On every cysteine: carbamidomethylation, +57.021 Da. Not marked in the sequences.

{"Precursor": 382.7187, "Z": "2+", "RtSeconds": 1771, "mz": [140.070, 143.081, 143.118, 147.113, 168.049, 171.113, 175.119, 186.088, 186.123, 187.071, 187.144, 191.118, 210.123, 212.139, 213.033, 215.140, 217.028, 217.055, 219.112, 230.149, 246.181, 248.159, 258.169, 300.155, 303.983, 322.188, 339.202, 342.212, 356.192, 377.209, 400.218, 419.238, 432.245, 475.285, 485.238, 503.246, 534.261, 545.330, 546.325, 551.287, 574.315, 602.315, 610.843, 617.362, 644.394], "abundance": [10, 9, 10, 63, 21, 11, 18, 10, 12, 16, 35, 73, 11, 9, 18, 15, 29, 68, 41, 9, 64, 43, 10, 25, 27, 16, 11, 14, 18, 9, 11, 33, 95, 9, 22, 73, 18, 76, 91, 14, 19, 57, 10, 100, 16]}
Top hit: FAANITK - 0.98
Molecular formula: C35H57N9O10
Theoretical neutral mass: 763.4228 Da
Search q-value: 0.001
From protein: Aspartate--tRNA ligase, cytoplasmic (dars1, A0AUR8)
Precursor neutral mass: 763.423 Da
Residues the ladder does not order: N4-I5
Ion assignments:
147.11 y1
191.12 a2
219.11 b2
230.15 y2-18
248.16 y2
400.22 internal-ANIT
475.29 y4
546.33 y5
617.36 y6

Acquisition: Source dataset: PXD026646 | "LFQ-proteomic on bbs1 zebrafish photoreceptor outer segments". The sample under study is from Danio rerio. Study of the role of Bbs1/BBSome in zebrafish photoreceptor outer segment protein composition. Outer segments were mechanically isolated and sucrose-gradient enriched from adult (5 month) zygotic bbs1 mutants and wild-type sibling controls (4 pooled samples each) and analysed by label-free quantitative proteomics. Sample details: material: photoreceptor outer segments (retina); genotype: bbs1 knockout; time: adult, 5 months; extract: sucrose gradient enriched outer segments. The digestion used trypsin. Instrument = Q Exactive HF; fragmentation = HCD.